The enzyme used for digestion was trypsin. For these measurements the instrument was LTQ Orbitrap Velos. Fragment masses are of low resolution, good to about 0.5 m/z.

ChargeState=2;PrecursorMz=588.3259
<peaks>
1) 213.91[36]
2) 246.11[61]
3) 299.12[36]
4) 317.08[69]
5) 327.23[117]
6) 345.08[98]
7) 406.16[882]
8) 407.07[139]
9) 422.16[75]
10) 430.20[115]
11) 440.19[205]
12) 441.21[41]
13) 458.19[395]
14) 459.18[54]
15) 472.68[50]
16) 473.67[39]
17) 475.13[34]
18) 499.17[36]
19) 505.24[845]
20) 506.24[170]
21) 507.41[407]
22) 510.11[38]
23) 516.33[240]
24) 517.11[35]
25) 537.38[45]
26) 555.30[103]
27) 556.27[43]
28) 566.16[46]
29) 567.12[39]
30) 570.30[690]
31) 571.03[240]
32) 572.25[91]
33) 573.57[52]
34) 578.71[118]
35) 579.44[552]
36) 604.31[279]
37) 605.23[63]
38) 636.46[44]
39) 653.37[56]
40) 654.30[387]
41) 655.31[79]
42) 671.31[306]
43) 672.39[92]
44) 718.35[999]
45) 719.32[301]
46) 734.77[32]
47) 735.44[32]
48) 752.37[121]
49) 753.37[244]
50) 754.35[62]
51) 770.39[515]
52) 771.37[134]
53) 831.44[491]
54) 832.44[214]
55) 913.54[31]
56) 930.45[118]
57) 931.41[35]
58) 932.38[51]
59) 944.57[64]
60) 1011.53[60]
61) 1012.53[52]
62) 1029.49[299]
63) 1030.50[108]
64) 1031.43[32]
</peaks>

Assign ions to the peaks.
246.11 -> y2 +VK, 406.16 -> y3 +C[Carbamidomethyl], 505.24 -> y4 +V, 604.31 -> y5 +V, 718.35 -> y6 +N, 831.44 -> y7 +L, 944.57 -> y8 +L, 516.33 -> y9++ +S, 345.08 -> b4, 458.19 -> b5 +L, 671.31 -> b7 +NV, 770.39 -> b8 +V, 930.45 -> b9 +C[Carbamidomethyl], 1029.49 -> b10 +V, 327.23 -> b4-H2O, 440.19 -> b5-H2O, 555.30 -> b6-NH3, 653.37 -> b7-H2O, 654.30 -> b7-NH3, 752.37 -> b8-H2O, 753.37 -> b8-NH3, 913.54 -> b9-NH3, 1011.53 -> b10-H2O, 317.08 -> a4, 430.20 -> a5, 579.44 -> parent-H2O++, 407.07 -> y3 isotope, 441.21 -> b5-H2O isotope, 459.18 -> b5 isotope, 506.24 -> y4 isotope, 556.27 -> b6-NH3 isotope, 605.23 -> y5 isotope, 655.31 -> b7-NH3 isotope, 672.39 -> b7 isotope, 719.32 -> y6 isotope, 754.35 -> b8-NH3 isotope, 771.37 -> b8 isotope, 832.44 -> y7 isotope, 931.41 -> b9 isotope, 1030.50 -> b10 isotope

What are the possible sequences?
GSSLLNVVC[Carbamidomethyl]VK
Confidence: 99%
Could also be: none found

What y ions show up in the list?
y2, y3, y4, y5, y6, y7, y8 and y9.

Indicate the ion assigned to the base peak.
Ion y6 is the peak at m/z 718.35: the last 6 residues (NVVCVK), charge 1+.

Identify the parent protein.
SPOR domain-containing protein (FLM02_00630, A0A544C7A0), residues 305 to 315; the same sequence is also encoded elsewhere (other genes: 9).